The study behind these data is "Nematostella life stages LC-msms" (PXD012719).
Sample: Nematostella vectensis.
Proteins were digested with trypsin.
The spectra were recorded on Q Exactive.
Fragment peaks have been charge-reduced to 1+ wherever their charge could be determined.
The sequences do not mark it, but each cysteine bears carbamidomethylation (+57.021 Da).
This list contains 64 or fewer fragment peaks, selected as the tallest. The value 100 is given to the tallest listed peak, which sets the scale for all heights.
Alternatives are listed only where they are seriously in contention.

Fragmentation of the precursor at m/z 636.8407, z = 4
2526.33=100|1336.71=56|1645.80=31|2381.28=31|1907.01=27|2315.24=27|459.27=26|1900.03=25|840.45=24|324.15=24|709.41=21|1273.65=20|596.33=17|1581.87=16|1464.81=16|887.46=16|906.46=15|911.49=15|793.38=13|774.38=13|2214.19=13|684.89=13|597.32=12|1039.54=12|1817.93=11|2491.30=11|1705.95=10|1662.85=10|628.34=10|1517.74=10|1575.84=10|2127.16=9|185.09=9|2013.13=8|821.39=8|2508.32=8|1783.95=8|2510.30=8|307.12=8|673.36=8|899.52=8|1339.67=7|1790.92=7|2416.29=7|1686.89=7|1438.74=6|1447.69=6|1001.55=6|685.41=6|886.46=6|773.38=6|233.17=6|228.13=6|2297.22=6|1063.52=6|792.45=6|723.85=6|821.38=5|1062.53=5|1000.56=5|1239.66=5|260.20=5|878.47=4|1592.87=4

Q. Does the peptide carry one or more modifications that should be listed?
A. The answer is no.

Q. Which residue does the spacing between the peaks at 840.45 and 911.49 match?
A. Delta = 71.04; match: alanine (A) (residue mass 71.04).

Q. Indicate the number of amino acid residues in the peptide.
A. A total of 23 residues.

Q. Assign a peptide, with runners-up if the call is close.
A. QTTSNLGHLQKPSIQAMIHGLNR
Confidence: very strong
Could also be: nothing close

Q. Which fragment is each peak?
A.
459.27  y4
596.33  y5
709.41  y6
840.45  y7
911.49  y8
1039.54  y9
1239.66  y11
1336.71  y12
1464.81  y13
1592.87  y14
1705.95  y15
1900.03  y17
2013.13  y18
2127.16  y19
2214.19  y20
2315.24  y21
2416.29  y22
1575.84  y14-NH3
2297.22  y21-H2O
821.39  b8-H2O
1062.53  b10-H2O
1063.52  b10-NH3
1686.89  b16-H2O
1817.93  b17-H2O

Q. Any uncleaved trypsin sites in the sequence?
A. No.

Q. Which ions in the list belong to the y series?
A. y4, y5, y6, y7, y8, y9, y11, y12, y13, y14, y15, y17, y18, y19, y20, y21 and y22.

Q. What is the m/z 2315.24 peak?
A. Peak at m/z 2315.24, assigned y21: the last 21 residues (TSNLGHLQKPSIQAMIHGLNR), charge 1+.

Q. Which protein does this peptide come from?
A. 26S proteasome non-ATPase regulatory subunit 14 (NEMVEDRAFT_v1g239961, A7RQF7), residues 177 to 199.